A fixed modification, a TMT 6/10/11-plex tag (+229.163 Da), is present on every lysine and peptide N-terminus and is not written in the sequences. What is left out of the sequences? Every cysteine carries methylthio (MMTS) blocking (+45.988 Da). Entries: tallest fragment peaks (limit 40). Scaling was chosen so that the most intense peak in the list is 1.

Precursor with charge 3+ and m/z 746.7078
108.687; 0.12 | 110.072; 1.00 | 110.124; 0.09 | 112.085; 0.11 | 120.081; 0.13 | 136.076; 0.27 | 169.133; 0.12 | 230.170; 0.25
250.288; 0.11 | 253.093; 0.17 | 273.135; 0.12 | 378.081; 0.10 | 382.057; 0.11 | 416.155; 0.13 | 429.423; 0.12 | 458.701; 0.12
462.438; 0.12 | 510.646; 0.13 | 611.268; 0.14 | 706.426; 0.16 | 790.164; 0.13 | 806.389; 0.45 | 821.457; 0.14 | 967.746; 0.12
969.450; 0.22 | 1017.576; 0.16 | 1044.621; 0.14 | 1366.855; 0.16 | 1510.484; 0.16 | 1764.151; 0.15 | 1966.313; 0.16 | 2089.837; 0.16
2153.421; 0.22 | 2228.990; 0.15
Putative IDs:
* ADNFEYHDPVDGSVSK [fairly high]
Elemental formula: C93[13C]8H150N22[15N]2O33
Calculated monoisotopic mass: 2237.1006 Da
Bonds covered: 5 of 15
From protein: Phosphoglucomutase-1 (PGM1, P00949)
Protein's organism: Oryctolagus cuniculus
Residues the ladder does not order: A1-E5, H7-D8, P9-V10, G12-K16
Peaks accounted for:
110.07 Imm-H
806.39 b5
136.08 Imm-Y
230.17 whole tag
969.45 b6
253.09 int(HD)
706.43 y5
1017.58 y8
821.46 y6
611.27 b8(2+)
120.08 Imm-F
416.16 int(YHD)

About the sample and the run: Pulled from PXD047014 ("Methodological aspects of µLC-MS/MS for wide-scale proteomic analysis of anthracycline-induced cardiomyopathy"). This sample is of Oryctolagus cuniculus origin. The sample: strain: New Zealand White; material: left ventricular myocardium; tmt channels: daunorubicin-treated and saline control, 3 animals each. The sample was digested using trypsin. Peptides were fragmented with HCD and the spectra were recorded on Q Exactive.